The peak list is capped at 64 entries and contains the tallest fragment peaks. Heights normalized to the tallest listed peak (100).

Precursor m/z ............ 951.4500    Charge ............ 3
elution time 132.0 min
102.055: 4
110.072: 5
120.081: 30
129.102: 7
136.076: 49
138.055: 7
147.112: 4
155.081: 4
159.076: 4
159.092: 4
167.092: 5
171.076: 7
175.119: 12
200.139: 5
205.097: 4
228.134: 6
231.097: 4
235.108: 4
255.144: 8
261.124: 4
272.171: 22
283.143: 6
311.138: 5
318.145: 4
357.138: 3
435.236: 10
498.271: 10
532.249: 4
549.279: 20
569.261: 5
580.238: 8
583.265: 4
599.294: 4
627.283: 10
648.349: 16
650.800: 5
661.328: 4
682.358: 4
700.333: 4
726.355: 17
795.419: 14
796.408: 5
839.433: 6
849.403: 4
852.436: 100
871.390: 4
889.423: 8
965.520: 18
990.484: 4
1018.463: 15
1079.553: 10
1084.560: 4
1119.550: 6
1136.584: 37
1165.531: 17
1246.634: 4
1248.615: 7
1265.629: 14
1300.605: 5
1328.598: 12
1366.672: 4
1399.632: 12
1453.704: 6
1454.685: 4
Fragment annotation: y1 = 175.119, y2 = 272.171, y3 = 435.236, y4 = 549.279, y5 = 648.349, y6 = 795.419, y7 = 852.436, y8 = 965.520, y9 = 1079.553, y10 = 1136.584, y11 = 1265.629, y12 = 1366.672, y13 = 1453.704, b2 = 205.097, b5 = 627.283, b6 = 726.355, b7 = 889.423, b8 = 1018.463, b9 = 1165.531, b9^2 = 583.265, b10 = 1328.598, b11 = 1399.632, y2-NH3 = 255.144, y4-NH3 = 532.249, y10-NH3 = 1119.550, y11-NH3 = 1248.615, a5 = 599.294, a10 = 1300.605, int AS = 159.076, int NI-CO = 200.139, int NI = 228.134, int TE = 231.097, int YA = 235.108, int YP = 261.124, int FY-CO = 283.143, int FY = 311.138, imm(E) = 102.055, imm(H) = 110.072, imm(F) = 120.081, imm(Y) = 136.076
Best hit: FGDIH[+57.0215]VYEFYASTEGNIGFVNYPR 55%; or FGD[+57.0215]IHVYEFYASTEGNIGFVNYPR 10%
Too few site-determining ions to place the modification firmly.

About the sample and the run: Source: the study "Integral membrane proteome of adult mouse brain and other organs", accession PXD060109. The analysed material came from Mus musculus. Experimental condition: genotype: wild type; material: kidney; extract: integral membrane fraction (carbonate-extracted); time: adult. The peptides come from proteins digested with trypsin.